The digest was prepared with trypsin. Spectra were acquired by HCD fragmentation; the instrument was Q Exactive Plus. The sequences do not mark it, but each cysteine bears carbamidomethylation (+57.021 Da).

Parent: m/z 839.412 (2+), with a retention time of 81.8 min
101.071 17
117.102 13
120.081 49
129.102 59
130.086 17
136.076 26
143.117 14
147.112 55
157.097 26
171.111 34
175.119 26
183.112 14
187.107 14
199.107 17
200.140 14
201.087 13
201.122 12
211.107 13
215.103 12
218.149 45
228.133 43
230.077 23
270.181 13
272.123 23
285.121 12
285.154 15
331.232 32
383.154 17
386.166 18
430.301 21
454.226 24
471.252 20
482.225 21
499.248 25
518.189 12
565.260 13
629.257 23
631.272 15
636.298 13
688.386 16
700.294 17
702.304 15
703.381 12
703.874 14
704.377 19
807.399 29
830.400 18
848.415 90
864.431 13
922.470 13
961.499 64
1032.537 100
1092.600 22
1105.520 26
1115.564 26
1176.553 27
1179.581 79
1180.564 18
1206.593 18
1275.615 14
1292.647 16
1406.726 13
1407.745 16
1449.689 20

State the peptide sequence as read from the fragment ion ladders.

The 2+ precursor at m/z 839.412 corresponds to a neutral mass of 1676.809 Da.

y ladder as read from the C-terminus, with water plus a proton (19.018) as the base:
y1 147.112: +128.094 = K
y2 218.149: +71.037 = A
y3 331.232: +113.083 = L/I
y4 430.301: +99.069 = V
y6 688.386: +258.085 = perhaps E + E
y7 848.415: +160.029 = C(+57.02)
y8 961.499: +113.084 = L/I
y9 1032.537: +71.038 = A
y10 1179.581: +147.044 = M(+15.99)
y11 1292.647: +113.066 = L/I
Intact peptide (MH+) less the final y ion: 385.17 = an unassigned stretch

b ions in order from the N-terminus, measured from a proton (1.007):
b? 157.097: +156.090 = a gap that may be R, or G + V (this step gives no order)
b? 272.123: +115.026 = D
b? 386.166: +114.043 = N
b? 499.248: +113.082 = L/I
b? 830.400: +331.152 = an unassigned stretch

Sequence with mass gaps: (156.090 Da)DNLM(ox)ALC(258.085 Da)VLAK. Leu and Ile weigh the same, so both are written L.

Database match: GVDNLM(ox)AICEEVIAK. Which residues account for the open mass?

156.090: GV, 156.090 by calculation
258.085: EE, 258.085 by calculation
Total: 1676.811 Da calculated, 1676.809 Da from the precursor.

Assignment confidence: 99%
Assignments: 147.11 [y1] | 218.15 [y2] | 331.23 [y3] | 430.30 [y4] | 688.39 [y6] | 848.42 [y7] | 961.50 [y8] | 1032.54 [y9] | 1179.58 [y10] | 1292.65 [y11] | 157.10 [b2] | 272.12 [b3] | 386.17 [b4] | 499.25 [b5] | 830.40 [b8] | 130.09 [y1-NH3] | 200.14 [y2-H2O] | 201.12 [y2-NH3] | 1275.62 [y11-NH3] | 482.23 [b5-NH3] | 629.26 [b6-NH3] | 700.29 [b7-NH3] | 129.10 [a2] | 471.25 [a5] | 187.11 [internal VD-CO] | 215.10 [internal VD] | 228.13 [internal NL] | 230.08 [internal DN] | 518.19 [internal CEEV]